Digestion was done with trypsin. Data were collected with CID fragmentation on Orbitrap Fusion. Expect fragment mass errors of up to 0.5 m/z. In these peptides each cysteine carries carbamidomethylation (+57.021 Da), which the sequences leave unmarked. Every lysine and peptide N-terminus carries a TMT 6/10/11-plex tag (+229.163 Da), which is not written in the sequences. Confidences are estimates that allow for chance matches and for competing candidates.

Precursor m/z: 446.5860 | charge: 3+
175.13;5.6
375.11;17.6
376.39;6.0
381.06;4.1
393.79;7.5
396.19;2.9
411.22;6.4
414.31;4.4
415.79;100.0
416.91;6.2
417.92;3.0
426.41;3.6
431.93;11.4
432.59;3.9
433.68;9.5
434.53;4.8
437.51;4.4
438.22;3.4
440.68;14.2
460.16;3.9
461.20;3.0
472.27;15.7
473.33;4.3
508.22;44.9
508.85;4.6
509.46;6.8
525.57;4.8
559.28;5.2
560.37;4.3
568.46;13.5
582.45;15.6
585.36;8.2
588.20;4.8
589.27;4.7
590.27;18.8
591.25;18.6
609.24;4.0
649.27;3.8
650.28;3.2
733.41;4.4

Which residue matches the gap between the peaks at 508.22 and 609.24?
Measured gap 101.02 versus residue mass 101.05: a match to threonine (T).

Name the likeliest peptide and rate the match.
YDTTRPSLR (99%)

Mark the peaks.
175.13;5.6 y1
375.11;17.6 y3
376.39;6.0 ?
381.06;4.1 ?
393.79;7.5 ?
396.19;2.9 ?
411.22;6.4 ?
414.31;4.4 ?
415.79;100.0 y7++
416.91;6.2 ?
417.92;3.0 ?
426.41;3.6 ?
431.93;11.4 ?
432.59;3.9 ?
433.68;9.5 b5++
434.53;4.8 ?
437.51;4.4 ?
438.22;3.4 ?
440.68;14.2 precursor-H2O+++
460.16;3.9 ?
461.20;3.0 ?
472.27;15.7 y4
473.33;4.3 ?
508.22;44.9 b2
508.85;4.6 ?
509.46;6.8 ?
525.57;4.8 ?
559.28;5.2 ?
560.37;4.3 ?
568.46;13.5 ?
582.45;15.6 b8++
585.36;8.2 ?
588.20;4.8 ?
589.27;4.7 ?
590.27;18.8 ?
591.25;18.6 ?
609.24;4.0 b3
649.27;3.8 ?
650.28;3.2 ?
733.41;4.4 ?

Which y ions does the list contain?
y1, y3, y4 and y7.